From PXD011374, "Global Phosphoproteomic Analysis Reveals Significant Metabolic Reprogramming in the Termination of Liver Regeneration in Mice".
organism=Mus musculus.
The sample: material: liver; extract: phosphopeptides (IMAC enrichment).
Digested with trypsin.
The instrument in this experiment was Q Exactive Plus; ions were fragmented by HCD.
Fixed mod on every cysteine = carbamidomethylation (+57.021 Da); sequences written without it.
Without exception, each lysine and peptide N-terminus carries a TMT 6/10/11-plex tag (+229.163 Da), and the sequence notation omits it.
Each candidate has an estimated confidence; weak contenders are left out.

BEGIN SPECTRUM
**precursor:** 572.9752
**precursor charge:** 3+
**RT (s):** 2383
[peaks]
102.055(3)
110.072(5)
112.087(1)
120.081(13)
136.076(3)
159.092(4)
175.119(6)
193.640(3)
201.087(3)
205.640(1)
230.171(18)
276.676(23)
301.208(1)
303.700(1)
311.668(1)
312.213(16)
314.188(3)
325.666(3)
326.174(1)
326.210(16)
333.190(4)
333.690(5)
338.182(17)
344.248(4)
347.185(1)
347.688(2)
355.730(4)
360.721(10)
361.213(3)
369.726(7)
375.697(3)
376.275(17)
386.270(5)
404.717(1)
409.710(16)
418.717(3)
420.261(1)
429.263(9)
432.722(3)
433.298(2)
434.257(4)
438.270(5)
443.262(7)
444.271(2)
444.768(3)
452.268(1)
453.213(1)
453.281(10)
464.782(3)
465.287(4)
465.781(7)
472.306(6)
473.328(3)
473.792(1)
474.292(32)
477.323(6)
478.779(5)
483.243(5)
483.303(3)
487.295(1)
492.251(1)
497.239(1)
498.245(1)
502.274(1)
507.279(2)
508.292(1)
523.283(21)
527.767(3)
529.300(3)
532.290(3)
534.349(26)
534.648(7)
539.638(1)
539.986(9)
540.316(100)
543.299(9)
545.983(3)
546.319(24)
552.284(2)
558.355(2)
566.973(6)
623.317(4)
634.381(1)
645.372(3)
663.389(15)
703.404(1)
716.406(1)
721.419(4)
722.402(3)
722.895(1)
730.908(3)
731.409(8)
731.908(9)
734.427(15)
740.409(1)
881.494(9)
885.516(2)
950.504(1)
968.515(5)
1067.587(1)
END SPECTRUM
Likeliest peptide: RPS(ph)VSFAEGTK [near certain, 99%]
Modifications: phosphorylation on S3 | Molecular formula: C67[13C]8H124N17[15N]2O24P | Calculated mass: 1715.9013 Da | Mass error: +1.4 ppm | Explained intensity: 53% | Bond coverage: 9 of 10 | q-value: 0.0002 | From protein: Scavenger receptor class F member 1 (Scarf1, Q5ND28) | Position in protein: 588-598
Annotated peaks:
ion	m/z
y1	376.275
y2	477.323
y3	534.349
y4	663.389
y5	734.427
y6	881.494
y7	968.515
y8	1067.587
b1	386.270
b1++	193.640
b3++	325.666
b5++	418.717
b6++	492.251
b7++	527.767
y4-H2O	645.372
y5-H2O	716.406
y7-H2O	950.504
b3-H3PO4++	276.676
b4-H3PO4++	326.210
b5-H3PO4++	369.726
b5-H2O++	409.710
b6-H3PO4	885.516
b6-H3PO4++	443.262
b6-H2O++	483.243
b7-H3PO4++	478.779
b8-H3PO4++	543.299
parent-H3PO4+++	540.316
parent-H2O+++	566.973
AE internal	201.087
E immonium	102.055
R-NH3 immonium	112.087
F immonium	120.081
cleaved tag	230.171